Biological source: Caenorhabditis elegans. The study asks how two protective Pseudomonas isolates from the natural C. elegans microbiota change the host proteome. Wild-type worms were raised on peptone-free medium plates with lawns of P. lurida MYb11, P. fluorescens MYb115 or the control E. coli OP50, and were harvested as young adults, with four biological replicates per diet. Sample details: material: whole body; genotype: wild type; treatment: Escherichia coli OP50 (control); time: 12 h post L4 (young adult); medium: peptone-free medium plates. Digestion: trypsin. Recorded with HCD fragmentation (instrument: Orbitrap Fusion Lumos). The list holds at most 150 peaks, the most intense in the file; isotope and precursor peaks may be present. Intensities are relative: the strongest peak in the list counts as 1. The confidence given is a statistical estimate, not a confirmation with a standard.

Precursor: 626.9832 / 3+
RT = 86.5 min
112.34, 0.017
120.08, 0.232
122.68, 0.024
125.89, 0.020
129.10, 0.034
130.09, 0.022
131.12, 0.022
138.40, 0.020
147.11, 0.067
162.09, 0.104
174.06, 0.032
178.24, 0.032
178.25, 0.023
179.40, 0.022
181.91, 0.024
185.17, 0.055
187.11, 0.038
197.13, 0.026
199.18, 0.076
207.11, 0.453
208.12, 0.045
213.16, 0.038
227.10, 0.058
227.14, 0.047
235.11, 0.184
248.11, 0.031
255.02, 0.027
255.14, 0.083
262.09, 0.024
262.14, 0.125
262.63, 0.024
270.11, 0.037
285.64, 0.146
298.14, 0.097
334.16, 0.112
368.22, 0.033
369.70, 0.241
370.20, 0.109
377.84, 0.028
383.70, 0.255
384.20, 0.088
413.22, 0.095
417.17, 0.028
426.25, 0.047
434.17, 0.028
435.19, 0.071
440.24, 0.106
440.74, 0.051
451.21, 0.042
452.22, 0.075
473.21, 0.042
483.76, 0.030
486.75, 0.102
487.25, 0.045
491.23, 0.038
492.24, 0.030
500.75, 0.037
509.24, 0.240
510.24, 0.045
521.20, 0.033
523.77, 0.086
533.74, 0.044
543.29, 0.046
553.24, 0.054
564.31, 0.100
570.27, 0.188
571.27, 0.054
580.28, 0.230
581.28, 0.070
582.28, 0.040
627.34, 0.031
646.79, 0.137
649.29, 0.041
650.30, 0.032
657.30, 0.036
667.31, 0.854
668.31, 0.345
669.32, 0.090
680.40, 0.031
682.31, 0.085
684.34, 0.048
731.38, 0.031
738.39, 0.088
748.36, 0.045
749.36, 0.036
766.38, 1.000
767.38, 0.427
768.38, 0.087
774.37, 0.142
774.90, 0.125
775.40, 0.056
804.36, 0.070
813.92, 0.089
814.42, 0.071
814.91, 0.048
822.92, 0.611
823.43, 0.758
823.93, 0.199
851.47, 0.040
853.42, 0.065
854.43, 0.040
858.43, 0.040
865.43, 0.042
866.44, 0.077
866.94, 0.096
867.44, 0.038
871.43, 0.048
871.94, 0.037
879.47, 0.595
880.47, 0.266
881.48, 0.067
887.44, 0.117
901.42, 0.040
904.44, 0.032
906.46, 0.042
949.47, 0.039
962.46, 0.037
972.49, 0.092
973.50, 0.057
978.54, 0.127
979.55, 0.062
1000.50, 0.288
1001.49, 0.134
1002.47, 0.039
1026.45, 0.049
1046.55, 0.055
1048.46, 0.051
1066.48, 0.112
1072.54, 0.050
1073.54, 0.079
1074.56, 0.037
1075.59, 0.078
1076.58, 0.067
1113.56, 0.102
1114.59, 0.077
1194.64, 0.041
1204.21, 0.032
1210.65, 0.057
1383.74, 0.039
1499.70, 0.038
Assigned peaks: 147.11: y_1 | 262.14: y_2 | 452.22: y_3 | 509.24: y_4 | 580.28: y_5 | 667.31: y_6 | 334.16: y_6++ | 766.38: y_7 | 383.70: y_7++ | 879.47: y_8 | 440.24: y_8++ | 978.54: y_9 | 1075.59: y_10 | 822.92: y_15++ | 866.44: y_16++ | 235.11: b_2 | 804.36: b_7 | 901.42: b_8 | 451.21: b_8++ | 1000.50: b_9 | 500.75: b_9++ | 1113.56: b_10 | 129.10: y_1-H2O | 130.09: y_1-NH3 | 435.19: y_3-NH3 | 491.23: y_4-H2O | 649.29: y_6-H2O | 748.36: y_7-H2O | 813.92: y_15-H2O++ | 492.24: b_9-NH3++ | 1194.64: b_11-H2O | 207.11: a_2 | 972.49: a_9 | 185.17: internal VI-CO | 187.11: internal VS | 197.13: internal PV | 213.16: internal VI | 248.11: internal GW(kyn) | 434.17: internal AGW(kyn)D | 473.21: internal SNRD | 570.27: internal PSNRD | 120.08: imm F | 208.12: a_2 M+1 | 384.20: y_7++ M+1 | 440.74: y_8++ M+1 | 510.24: y_4 M+1 | 571.27: internal PSNRD M+1 | 581.28: y_5 M+1 | 650.30: y_6-H2O M+1 | 668.31: y_6 M+1 | 669.32: y_6 M+2 | 749.36: y_7-H2O M+1 | 767.38: y_7 M+1 | 768.38: y_7 M+2 | 814.42: y_15-H2O++ M+1 | 823.43: y_15++ M+1 | 823.93: y_15++ M+2 | 866.94: y_16++ M+1 | 867.44: y_16++ M+2 | 880.47: y_8 M+1 | 881.48: y_8 M+2 | 973.50: a_9 M+1 | 979.55: y_9 M+1 | 1001.49: b_9 M+1
Likeliest peptide: FSPSNRDPVIVSAGW(kyn)DK, 0.90
Modified residues: oxidation to kynurenine on W15 | Monoisotopic mass: 1877.9272 Da | Precursor error: +0.3 ppm | Cleavages seen: 12 of 16 | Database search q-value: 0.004 | Taxon: Caenorhabditis elegans | Precursor neutral mass: 1877.928 Da